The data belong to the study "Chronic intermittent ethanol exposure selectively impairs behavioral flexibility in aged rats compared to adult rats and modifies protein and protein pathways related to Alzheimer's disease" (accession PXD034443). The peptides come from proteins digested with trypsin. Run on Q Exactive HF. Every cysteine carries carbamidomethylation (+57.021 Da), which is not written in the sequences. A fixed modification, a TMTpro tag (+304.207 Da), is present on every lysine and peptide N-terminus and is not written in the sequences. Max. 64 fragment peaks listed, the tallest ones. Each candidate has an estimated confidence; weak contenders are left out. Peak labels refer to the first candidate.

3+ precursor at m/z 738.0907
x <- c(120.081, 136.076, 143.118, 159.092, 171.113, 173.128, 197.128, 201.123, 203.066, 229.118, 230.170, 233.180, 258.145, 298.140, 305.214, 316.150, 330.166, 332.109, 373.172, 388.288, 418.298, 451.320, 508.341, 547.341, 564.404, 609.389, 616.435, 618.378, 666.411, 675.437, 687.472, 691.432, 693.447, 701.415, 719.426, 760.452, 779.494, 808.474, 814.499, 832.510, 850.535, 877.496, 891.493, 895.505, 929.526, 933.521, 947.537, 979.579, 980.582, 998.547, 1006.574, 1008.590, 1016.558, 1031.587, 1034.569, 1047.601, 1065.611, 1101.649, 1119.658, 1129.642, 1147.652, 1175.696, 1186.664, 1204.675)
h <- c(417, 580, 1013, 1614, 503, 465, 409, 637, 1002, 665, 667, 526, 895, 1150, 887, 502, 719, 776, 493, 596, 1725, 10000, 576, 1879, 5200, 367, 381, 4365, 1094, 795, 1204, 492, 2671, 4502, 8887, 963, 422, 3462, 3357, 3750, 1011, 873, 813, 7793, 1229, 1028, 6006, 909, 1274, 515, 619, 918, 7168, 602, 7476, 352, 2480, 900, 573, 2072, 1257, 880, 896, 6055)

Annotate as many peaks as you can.
int(LG-CO) at 143.12, int(LG) at 171.11, int(SL-CO) at 173.13, int(SL) at 201.12, int(DS) at 203.07, int(LD) at 229.12, int(SLG) at 258.15, int(LDS-H2O) at 298.14, whole tag at 305.21, int(LDS) at 316.15, int(TLD) at 330.17, int(SDE) at 332.11, int(DSLG) at 373.17, b1+ at 418.30, y1+ at 451.32, b2+ at 547.34, y2+ at 564.40, b3+ at 618.38, y3-H2O+ at 675.44, a4+ at 691.43, y3+ at 693.45, b4-H2O+ at 701.42, b4+ at 719.43, y4+ at 808.47, b5-H2O+ at 814.50, b5+ at 832.51, y5-H2O+ at 877.50, y5+ at 895.51, b6-H2O+ at 929.53, b6+ at 947.54, a7+ at 1006.57, y6+ at 1008.59, b7-H2O+ at 1016.56, b7+ at 1034.57, y7-H2O+ at 1047.60, y7+ at 1065.61, a8+ at 1119.66, b8-H2O+ at 1129.64, b8+ at 1147.65, b9-H2O+ at 1186.66, b9+ at 1204.68

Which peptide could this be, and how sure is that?
IEATLDSLGISDELK
Estimated confidence: near certain, 99%

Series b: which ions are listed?
b1, b2, b3, b4, b5, b6, b7, b8 and b9.